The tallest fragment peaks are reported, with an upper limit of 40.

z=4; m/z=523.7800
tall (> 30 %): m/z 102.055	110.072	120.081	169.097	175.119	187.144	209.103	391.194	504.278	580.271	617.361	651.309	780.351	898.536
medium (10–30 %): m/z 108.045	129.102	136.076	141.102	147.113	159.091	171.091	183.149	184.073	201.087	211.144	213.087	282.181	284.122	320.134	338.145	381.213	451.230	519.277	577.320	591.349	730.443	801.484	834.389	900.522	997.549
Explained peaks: 175.12 is y(1); 391.19 is y(3); 504.28 is y(4); 617.36 is y(5); 730.44 is y(6); 801.48 is y(7); 898.54 is y(8); 209.10 is b(2); 338.15 is b(3); 451.23 is b(4); 580.27 is b(5); 651.31 is b(6); 780.35 is b(7); 320.13 is b(3)-H2O; 519.28 is prec-H2O 4+; 141.10 is internal PA-CO; 169.10 is internal PA; 183.15 is internal LP-CO; 201.09 is internal AE; 211.14 is internal LP; 282.18 is internal LPA; 102.06 is imm E; 110.07 is imm H
Interpretation: HAELEAEAETLPALLLSER (confidence 0.99)
Modified residues: none | Molecular formula: C91H150N24O32 | Calculated monoisotopic mass: 2091.0848 Da | Cleavages seen: 13 of 18 | Organism: Neurospora crassa

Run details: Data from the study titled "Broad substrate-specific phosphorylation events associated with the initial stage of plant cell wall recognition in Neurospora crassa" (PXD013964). Source organism: Neurospora crassa. Cleavage enzyme: trypsin. Spectrometer: Q Exactive.